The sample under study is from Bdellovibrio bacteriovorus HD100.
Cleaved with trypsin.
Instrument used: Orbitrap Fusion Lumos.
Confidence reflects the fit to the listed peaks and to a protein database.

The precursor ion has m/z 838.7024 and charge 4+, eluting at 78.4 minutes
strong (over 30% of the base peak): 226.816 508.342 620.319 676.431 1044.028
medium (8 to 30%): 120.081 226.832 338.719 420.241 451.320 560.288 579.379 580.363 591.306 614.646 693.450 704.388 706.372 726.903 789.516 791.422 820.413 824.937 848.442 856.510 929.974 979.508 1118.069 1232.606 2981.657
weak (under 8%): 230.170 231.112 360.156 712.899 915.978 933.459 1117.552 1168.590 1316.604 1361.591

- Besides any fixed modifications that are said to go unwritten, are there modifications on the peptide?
  Yes, record a TMTpro tag on the N-terminus, a TMTpro tag on K8 and a TMTpro tag on K22.

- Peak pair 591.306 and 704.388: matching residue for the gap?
  The gap amounts to 113.082; the matching residue is leucine or isoleucine (L/I) at residue mass 113.084.

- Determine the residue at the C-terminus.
  Lysine, K.

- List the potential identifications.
  [TMTpro]-DGNINDSK[TMTpro]ENYVEFTEVLPAGK[TMTpro]
Conf.: 0.99

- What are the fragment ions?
  immonium F at 120.08, y4^2+ at 338.72, b1 at 420.24, y1 at 451.32, y2 at 508.34, y3 at 579.38, b3 at 591.31, y4 at 676.43, b4 at 704.39, b8^2+ at 726.90, y5 at 789.52, b9^2+ at 791.42, b10^2+ at 848.44, b11^2+ at 929.97, b6 at 933.46, b12^2+ at 979.51, b13^2+ at 1044.03, b16^2+ at 1232.61